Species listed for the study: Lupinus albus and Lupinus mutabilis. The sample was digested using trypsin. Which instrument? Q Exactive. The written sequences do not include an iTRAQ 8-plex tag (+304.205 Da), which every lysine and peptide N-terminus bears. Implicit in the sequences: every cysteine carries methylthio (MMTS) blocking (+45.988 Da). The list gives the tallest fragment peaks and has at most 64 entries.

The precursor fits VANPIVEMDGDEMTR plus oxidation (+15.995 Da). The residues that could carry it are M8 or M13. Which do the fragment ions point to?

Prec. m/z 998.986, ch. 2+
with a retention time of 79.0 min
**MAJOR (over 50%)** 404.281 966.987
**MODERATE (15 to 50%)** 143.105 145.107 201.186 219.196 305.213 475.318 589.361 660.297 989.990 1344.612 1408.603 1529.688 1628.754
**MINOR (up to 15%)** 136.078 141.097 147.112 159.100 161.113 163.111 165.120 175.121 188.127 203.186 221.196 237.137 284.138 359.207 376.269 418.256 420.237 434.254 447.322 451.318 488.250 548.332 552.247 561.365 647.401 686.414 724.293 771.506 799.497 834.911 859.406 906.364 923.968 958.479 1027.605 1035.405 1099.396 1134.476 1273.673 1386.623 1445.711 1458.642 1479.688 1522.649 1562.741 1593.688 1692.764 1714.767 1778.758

M13 bears the modification, and the peptide is VANPIVEMDGDEM[+15.9949]TR. Agreement with y4 at 552.247, y6 at 724.293 and b9 at 1273.673 is found for M13 but not for M8.

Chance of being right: 99%
Fragment ions:
mz,ion
175.12,y1
305.21,cleaved tag
404.28,b1
447.32,a2
475.32,b2
552.25,y4
561.37,a3
589.36,b3
660.30,y6-CH4SO
686.41,b4
724.29,y6
771.51,a5
799.50,b5
906.36,y8-CH4SO
966.99,precursor-CH4SO(2+)
989.99,precursor-H2O(2+)
1027.61,b7
1035.41,y9-CH4SO
1099.40,y9
1134.48,y10-CH4SO
1273.67,b9
1344.61,y12-CH4SO
1408.60,y12
1445.71,b11
1522.65,y13
1529.69,y14-CH4SO
1593.69,y14